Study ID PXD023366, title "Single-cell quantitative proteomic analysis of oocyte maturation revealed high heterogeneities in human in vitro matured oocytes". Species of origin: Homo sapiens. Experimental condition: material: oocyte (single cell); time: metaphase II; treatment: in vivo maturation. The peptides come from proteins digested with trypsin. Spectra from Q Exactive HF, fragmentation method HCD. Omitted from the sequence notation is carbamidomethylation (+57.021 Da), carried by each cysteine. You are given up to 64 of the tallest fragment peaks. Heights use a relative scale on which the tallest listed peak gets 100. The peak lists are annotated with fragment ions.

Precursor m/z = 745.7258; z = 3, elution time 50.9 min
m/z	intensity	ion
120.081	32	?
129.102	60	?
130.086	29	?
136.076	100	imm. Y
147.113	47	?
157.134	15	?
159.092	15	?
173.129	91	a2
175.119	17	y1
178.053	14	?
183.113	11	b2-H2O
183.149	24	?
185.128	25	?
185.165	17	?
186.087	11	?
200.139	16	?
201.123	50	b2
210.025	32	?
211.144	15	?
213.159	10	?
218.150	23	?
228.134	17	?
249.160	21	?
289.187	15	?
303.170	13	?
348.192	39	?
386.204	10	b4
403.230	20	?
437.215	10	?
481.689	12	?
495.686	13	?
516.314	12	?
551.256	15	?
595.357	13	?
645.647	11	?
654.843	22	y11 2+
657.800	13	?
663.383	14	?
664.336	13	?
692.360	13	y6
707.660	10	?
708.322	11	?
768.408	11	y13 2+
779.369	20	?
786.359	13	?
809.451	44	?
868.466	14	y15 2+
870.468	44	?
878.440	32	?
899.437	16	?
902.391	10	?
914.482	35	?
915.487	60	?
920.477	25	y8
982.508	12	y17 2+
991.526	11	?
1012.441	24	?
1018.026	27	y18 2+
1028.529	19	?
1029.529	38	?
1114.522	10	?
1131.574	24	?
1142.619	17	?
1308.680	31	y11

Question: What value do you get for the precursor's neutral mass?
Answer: Applying (m/z − 1.00728) × 3 yields 2234.156 Da.

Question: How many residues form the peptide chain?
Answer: The peptide has 20 residues.

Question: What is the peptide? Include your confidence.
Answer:
#1 SLANNSINLPYKDLTSEVTR: very high, 99%

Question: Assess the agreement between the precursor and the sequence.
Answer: The calculated value is m/z 745.7254, and the resulting error is +0.6 ppm.

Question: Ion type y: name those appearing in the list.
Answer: y1, y6, y8, y11, y13, y15, y17 and y18.

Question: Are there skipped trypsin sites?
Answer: 1, namely after K12.

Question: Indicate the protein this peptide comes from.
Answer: Myocilin opposite strand protein (MYOCOS, A0A1B0GUC4), residues 5 to 24.